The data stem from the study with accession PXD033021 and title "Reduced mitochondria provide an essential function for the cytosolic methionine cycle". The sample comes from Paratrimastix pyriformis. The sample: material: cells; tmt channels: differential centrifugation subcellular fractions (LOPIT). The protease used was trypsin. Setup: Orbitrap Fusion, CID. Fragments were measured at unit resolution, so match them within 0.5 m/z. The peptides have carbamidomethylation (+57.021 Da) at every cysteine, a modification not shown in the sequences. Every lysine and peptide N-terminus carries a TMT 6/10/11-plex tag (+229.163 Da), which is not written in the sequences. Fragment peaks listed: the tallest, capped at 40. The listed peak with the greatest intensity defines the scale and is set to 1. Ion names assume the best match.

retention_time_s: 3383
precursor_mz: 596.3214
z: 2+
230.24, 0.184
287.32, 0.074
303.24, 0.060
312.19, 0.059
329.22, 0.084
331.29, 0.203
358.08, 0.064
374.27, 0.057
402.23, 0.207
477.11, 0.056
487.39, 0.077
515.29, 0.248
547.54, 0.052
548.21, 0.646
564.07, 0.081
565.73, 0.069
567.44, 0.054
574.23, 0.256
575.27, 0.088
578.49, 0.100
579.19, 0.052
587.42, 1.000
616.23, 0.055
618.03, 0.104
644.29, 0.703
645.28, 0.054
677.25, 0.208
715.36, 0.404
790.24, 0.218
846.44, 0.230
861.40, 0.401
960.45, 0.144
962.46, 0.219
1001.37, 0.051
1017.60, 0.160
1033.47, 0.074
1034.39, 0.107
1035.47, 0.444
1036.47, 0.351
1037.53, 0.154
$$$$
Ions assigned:
- 477.11: y4
- 548.21: y5
- 677.25: y6
- 790.24: y7
- 861.40: y8
- 331.29: b1
- 402.23: b2
- 515.29: b3
- 644.29: b4
- 715.36: b5
- 846.44: b6
- 960.45: b7
- 1017.60: b8
- 303.24: a1
- 374.27: a2
- 487.39: a3
- 587.42: parent-H2O²⁺
- 645.28: b4 iso1
Possible identities:
* TAIEAMNGR (confident, 99%)
Chemical formula: C46[13C]4H87N14[15N]O16S | Calculated mass: 1190.6280 Da | Bonds covered: 8 of 8 | Protein match: CRE-EXC-7 protein (PAPYR_4709, A0ABQ8UJL3) | Organism: Paratrimastix pyriformis